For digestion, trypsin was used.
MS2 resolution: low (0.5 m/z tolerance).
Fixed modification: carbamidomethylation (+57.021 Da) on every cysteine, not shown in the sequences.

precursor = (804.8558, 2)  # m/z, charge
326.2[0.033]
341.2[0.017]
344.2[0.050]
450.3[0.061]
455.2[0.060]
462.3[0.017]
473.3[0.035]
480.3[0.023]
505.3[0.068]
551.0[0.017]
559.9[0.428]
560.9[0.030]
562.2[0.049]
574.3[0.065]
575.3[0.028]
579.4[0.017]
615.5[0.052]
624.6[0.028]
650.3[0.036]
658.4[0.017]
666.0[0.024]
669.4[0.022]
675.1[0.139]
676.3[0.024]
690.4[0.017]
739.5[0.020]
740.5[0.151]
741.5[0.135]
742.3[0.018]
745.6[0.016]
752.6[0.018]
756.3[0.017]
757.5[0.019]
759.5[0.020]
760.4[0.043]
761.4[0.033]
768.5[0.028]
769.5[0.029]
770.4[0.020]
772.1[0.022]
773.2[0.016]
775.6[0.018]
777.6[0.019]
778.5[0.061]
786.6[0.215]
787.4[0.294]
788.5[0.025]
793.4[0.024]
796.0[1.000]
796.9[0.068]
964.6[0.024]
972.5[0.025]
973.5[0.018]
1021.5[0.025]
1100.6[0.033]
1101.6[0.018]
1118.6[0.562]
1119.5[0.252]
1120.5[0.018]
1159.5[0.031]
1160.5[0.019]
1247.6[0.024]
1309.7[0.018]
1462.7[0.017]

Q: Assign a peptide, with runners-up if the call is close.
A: EMTEPGGEKAESSEK, 99%

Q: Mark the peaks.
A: b3-H2O = 344.2, y4 = 450.3, b4-H2O = 473.3, y11 2+ = 559.9, y5-NH3 = 562.2, y12 2+ = 624.6, y6 = 650.3, y13 2+ = 675.1, y14 2+ = 740.5, y7-H2O = 760.4, y7 = 778.5, precursor-H2O 2+ = 796.0, y9 = 964.6, y10 = 1021.5, y11-H2O = 1100.6, y11 = 1118.6, y11 iso1 = 1119.5, b11 = 1159.5, b11 iso1 = 1160.5, y12 = 1247.6

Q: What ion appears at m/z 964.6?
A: m/z: 964.6 | Ion: y9 | Description: the last 9 residues (GEKAESSEK), charge 1+

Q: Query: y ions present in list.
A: y4, y6, y7, y9, y10, y11, y12, y13 and y14.

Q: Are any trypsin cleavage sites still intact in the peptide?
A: 1, located after K9.

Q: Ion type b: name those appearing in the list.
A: b11.